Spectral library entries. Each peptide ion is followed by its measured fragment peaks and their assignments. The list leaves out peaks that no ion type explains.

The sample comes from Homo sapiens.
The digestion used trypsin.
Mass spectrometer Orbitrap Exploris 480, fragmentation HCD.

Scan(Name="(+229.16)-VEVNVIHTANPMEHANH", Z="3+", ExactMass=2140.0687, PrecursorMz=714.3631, ms2=[(110.071, 999, "imm. H"), (156.077, 258, "y(1)"), (209.103, 28, "internal HA"), (221.103, 35, "internal HT-H2O"), (230.170, 173, "intact tag"), (239.114, 60, "internal HT"), (252.109, 44, "y(2)-H2O"), (253.092, 53, "y(2)-NH3"), (270.119, 86, "y(2)"), (301.243, 37, "a(1)"), (323.145, 42, "y(3)-H2O"), (324.129, 36, "y(3)-NH3"), (329.238, 54, "b(1)"), (341.157, 55, "y(3)"), (358.143, 29, "internal PME"), (424.192, 34, "internal HTAN"), (458.282, 122, "b(2)"), (461.191, 24, "y(4)-NH3"), (478.214, 50, "y(4)"), (510.807, 41, "b(7)++"), (552.321, 26, "b(8)-H2O++"), (557.350, 119, "b(3)"), (561.333, 26, "b(8)++"), (566.240, 29, "internal PMEHA"), (643.399, 28, "a(4)"), (653.864, 36, "b(10)++"), (671.392, 475, "b(4)"), (680.278, 43, "internal PMEHAN"), (742.465, 85, "a(5)"), (770.461, 363, "b(5)"), (835.347, 41, "y(7)"), (883.546, 208, "b(6)"), (884.549, 217, "b(6) isotope")])
Conf.: 99%